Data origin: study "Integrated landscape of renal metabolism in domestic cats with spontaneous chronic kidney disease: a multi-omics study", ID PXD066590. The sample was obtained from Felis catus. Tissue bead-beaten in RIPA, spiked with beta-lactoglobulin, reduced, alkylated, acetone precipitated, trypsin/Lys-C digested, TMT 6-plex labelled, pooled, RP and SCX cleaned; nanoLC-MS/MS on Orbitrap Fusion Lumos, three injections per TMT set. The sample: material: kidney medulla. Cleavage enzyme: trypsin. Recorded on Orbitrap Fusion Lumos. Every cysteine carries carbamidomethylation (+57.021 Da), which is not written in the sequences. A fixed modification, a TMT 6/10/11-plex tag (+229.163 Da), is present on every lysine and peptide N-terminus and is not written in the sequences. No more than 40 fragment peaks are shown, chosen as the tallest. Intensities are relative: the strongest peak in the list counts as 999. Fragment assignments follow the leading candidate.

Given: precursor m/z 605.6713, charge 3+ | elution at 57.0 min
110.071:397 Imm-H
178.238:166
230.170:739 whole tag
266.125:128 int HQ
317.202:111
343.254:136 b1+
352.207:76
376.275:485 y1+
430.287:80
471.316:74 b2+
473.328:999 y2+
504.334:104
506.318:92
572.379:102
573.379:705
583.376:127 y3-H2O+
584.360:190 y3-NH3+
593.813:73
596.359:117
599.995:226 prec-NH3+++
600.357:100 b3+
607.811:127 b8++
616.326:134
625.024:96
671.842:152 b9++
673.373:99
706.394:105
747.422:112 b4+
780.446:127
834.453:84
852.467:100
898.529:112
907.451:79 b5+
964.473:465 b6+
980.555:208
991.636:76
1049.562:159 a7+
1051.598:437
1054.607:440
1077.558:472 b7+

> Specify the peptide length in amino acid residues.
11 residues long.

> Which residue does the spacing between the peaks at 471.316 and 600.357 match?
The difference is 129.041, which corresponds to glutamate (E), residue mass 129.043.

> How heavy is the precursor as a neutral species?
First m/z − 1.00728, then × 3: 1813.992 Da.

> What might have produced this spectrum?
IQEFCGLHQPK (prob. 0.99)

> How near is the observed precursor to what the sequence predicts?
Calculation gives m/z 605.6711, hence an error of +0.3 ppm.

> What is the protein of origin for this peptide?
Cytosolic Fe-S cluster assembly factor NUBP1 (NUBP1, A0ABI7WMB9), residues 303 to 313.

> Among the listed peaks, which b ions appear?
b1, b2, b3, b4, b5, b6, b7, b8 and b9.

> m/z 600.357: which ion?
m/z 600.357 = b3+; the first 3 residues (IQE), charge 1+.